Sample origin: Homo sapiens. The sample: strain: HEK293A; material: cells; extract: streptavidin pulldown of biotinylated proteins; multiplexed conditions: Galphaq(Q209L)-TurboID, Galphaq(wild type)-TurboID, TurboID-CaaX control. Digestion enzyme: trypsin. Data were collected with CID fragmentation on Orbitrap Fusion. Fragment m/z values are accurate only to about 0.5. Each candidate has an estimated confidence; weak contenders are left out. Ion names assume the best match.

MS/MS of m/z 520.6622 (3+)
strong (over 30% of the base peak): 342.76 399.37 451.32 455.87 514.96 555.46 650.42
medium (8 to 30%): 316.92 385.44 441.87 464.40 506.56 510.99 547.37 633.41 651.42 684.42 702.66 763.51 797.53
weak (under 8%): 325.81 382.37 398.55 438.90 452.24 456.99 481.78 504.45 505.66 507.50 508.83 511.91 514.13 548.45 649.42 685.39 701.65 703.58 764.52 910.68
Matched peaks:
451.32,y1
650.42,y3
325.81,y3++
763.51,y4
382.37,y4++
438.90,y5++
547.37,b2
684.42,b3
342.76,b3++
797.53,b4
399.37,b4++
910.68,b5
455.87,b5++
555.46,b7++
504.45,y2-H2O
633.41,y3-NH3
510.99,b6-H2O++
514.96,prec-H2O+++
452.24,y1 iso1
651.42,y3 iso1
685.39,b3 iso1
764.52,y4 iso1
Peptide call: (tmtpro)-LEHLLQAK(tmtpro)
Probability correct: 99%
Mass error: -2.8 ppm | Share of listed intensity explained: 81% | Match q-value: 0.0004 | Protein match: Centrosomal protein of 131 kDa (CEP131, Q9UPN4) | Location: 293-300 | Organism: Homo sapiens | Residues the ladder does not order: L1-E2, Q6-A7